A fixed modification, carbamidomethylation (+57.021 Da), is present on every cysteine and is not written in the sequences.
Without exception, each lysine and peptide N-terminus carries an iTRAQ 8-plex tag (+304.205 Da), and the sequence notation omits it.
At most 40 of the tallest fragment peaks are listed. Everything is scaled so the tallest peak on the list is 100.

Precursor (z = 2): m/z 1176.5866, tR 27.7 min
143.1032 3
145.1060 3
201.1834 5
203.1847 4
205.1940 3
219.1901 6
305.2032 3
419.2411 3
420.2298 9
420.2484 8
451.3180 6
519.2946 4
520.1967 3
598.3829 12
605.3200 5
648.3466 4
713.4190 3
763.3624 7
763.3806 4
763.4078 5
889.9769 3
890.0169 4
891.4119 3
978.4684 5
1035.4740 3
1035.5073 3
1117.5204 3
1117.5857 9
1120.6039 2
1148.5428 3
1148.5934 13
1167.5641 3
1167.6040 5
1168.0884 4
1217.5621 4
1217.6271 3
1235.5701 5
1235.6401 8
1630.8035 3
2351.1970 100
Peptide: DVEDQSGLSPCFDFK
Reliability: 0.99
Mods: only the fixed ones
Mass error: +0.9 ppm
Bonds covered: 9 of 14
Neutral mass: 2351.159 Da
Residues whose order the peaks leave open: D1-E3, Q5-S6, P10-F12
Fragment matches: y1 = 451.3180, y2 = 598.3829, b3 = 648.3466, y3 = 713.4190, b4 = 763.3806, b6 = 978.4684, b7 = 1035.4740, y6 = 1117.5857, b8 = 1148.5934, parent-H2O 2+ = 1167.5641, parent-NH3 2+ = 1168.0884

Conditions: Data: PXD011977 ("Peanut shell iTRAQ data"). The origin of the sample is Arachis hypogaea. Protein cleavage by trypsin. Instrument used: TripleTOF 5600.